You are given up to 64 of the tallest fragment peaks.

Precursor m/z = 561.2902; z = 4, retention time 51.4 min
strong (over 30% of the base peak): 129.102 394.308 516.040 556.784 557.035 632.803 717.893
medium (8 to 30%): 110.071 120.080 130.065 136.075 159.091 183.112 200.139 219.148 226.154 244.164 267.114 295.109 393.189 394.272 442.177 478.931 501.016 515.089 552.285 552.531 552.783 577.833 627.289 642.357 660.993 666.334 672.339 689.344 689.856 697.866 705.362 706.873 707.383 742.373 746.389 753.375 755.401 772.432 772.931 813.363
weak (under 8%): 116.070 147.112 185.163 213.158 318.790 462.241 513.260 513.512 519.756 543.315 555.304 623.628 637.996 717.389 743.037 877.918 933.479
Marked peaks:
147.112	y(1)
244.164	y(2)
577.833	y(10) 2+
642.357	y(11) 2+
706.873	y(12) 2+
672.339	y(16) 3+
705.362	y(17) 3+
129.102	y(1)-H2O
226.154	y(2)-H2O
697.866	y(12)-H2O 2+
933.479	y(15)-H2O 2+
627.289	b(5)-NH3
813.363	b(6)-NH3
877.918	b(14)-NH3 2+
200.139	a(2)
556.784	parent-H2O 4+
557.035	parent-NH3 4+
159.091	W immonium
Likeliest peptide: QVMREWEEAERQAKNLPK (confidence 0.90)
Elemental formula: C96H156N30O30S | Theoretical neutral mass: 2241.1324 Da | Mass error: -0.3 ppm | Cleavages seen: 7 of 17 | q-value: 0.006 | Organism: Homo sapiens | Observed mass: 2241.132 Da

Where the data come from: Taxon: Homo sapiens. Experimental condition: material: tumor tissue; clinical group: clear cell renal cell carcinoma; extract: HLA class II peptides (Tü39 and L243 immunoprecipitation). The peptides were measured without protease digestion. Setup: LTQ Orbitrap, HCD.